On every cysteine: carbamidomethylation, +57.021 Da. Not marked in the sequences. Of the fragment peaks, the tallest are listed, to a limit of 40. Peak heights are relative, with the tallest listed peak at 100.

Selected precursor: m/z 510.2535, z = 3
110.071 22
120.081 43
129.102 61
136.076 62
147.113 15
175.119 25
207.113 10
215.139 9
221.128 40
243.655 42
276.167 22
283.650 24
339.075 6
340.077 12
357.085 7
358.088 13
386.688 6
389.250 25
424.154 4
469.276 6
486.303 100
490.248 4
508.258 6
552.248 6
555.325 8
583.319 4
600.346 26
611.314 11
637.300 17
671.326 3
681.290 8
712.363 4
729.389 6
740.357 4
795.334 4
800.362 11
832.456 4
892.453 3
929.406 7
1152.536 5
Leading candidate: TFKMEYENPITR - very strong
PTMs: none | Formula: C68H105N17O21S | Calculated mass: 1527.7392 Da | Precursor mass error: -0.3 ppm | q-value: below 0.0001 | Source protein: DNA excision repair protein ERCC-6-like (ERCC6L, Q2NKX8) | Protein's organism: Homo sapiens | Observed mass: 1527.739 Da | Order taken from the database: T1-K3
Fragment matches:
110.071 22 unassigned
120.081 43 imm F
129.102 61 unassigned
136.076 62 imm Y
147.113 15 unassigned
175.119 25 y1
207.113 10 unassigned
215.139 9 int(IT)
221.128 40 a2
243.655 42 y4++
276.167 22 y2
283.650 24 unassigned
339.075 6 unassigned
340.077 12 unassigned
357.085 7 unassigned
358.088 13 unassigned
386.688 6 unassigned
389.250 25 y3
424.154 4 int(MEY)
469.276 6 y4-NH3
486.303 100 y4
490.248 4 b4-H2O
508.258 6 b4
552.248 6 int(KMEY)
555.325 8 unassigned
583.319 4 y5-NH3
600.346 26 y5
611.314 11 unassigned
637.300 17 b5
671.326 3 unassigned
681.290 8 unassigned
712.363 4 y6-NH3
729.389 6 y6
740.357 4 unassigned
795.334 4 unassigned
800.362 11 b6
832.456 4 unassigned
892.453 3 y7
929.406 7 b7
1152.536 5 y9

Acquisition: organism=Homo sapiens. Proteolytic enzyme: trypsin. Fragmentation: HCD.